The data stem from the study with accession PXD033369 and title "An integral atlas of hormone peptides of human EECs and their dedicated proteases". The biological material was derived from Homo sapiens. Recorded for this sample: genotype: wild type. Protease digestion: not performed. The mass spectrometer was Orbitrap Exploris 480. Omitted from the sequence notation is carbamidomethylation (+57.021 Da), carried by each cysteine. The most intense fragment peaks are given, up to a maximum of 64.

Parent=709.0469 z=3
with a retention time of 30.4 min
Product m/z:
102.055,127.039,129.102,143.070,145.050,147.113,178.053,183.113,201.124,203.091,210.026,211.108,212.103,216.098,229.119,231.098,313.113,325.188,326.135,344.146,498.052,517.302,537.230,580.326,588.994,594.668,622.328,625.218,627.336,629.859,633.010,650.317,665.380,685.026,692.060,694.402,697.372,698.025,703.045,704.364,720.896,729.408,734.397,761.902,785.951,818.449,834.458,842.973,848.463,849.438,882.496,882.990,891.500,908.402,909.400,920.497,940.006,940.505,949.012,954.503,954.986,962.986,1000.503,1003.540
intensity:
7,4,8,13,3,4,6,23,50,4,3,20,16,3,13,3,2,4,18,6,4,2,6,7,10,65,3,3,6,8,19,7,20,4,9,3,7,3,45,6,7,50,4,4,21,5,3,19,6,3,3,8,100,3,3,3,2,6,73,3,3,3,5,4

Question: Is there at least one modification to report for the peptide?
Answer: No, nothing to report.

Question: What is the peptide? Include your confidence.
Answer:
  EVDPNIQAVRTQEKEQIK, probability 99%

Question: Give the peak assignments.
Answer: 102.06 -> a1, 129.10 -> y1-H2O, 147.11 -> y1, 201.12 -> a2, 211.11 -> b2-H2O, 212.10 -> int(PN), 229.12 -> b2, 325.19 -> int(PNI), 326.14 -> b3-H2O, 344.15 -> b3, 517.30 -> y4, 537.23 -> b5-H2O, 580.33 -> y9++, 594.67 -> y15+++, 629.86 -> y10++, 633.01 -> y16+++, 650.32 -> b6-H2O, 665.38 -> y11++, 703.05 -> precursor-H2O+++, 720.90 -> y12-NH3++, 729.41 -> y12++, 785.95 -> y13++, 834.46 -> y14-NH3++, 842.97 -> y14++, 882.50 -> y15-H2O++, 882.99 -> y15-NH3++, 891.50 -> y15++, 940.01 -> y16-H2O++, 940.51 -> y16-NH3++, 949.01 -> y16++, 1003.54 -> y8